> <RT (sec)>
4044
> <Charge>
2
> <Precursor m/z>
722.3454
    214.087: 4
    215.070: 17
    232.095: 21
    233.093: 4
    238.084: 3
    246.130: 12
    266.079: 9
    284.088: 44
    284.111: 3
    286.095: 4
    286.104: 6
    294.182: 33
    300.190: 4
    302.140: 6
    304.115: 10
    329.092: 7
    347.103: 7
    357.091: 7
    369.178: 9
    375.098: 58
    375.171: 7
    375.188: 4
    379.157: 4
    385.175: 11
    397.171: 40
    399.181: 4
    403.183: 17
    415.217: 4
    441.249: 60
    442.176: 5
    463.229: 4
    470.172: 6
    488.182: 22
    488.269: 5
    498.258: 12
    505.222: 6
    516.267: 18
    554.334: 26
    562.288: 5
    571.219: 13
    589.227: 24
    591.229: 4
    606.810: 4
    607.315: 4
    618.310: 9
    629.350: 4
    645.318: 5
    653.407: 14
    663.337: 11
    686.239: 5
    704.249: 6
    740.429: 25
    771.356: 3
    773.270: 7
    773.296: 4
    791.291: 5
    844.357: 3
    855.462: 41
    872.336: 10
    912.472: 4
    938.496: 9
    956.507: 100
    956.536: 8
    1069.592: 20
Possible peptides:
1. [Formyl]-GEC[Carbamidomethyl]ITDSVLFFK (confidence 85%)
Modifications: formylation on the N-terminus and carbamidomethylation on C3 | Monoisotopic mass: 1442.6752 Da | Cleavages seen: 9 of 11 | Observed mass: 1442.676 Da | Residues the ladder does not order: G1-E2, F11-K12
Peak assignments:
215.070	b2
286.104	internal TDS-H2O
294.182	y2
300.190	internal SVL
304.115	internal TDS
347.103	a3
357.091	b3-H2O
375.098	b3
375.171	internal C[Carbamidomethyl]IT
403.183	internal TDSV
415.217	internal DSVL
441.249	y3
470.172	b4-H2O
488.182	b4
554.334	y4
571.219	b5-H2O
589.227	b5
606.810	y10-NH3^2+
607.315	y10-NH3^2+ isotope
653.407	y5
686.239	b6-H2O
704.249	b6
740.429	y6
773.270	b7-H2O
791.291	b7
855.462	y7
872.336	b8-H2O
938.496	y8-H2O
956.507	y8
1069.592	y9

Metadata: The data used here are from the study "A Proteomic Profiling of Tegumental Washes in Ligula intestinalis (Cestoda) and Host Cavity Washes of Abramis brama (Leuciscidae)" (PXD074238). The sample: extract: PBS wash with protease inhibitors. Protease used: trypsin. These spectra were measured on timsTOF Pro.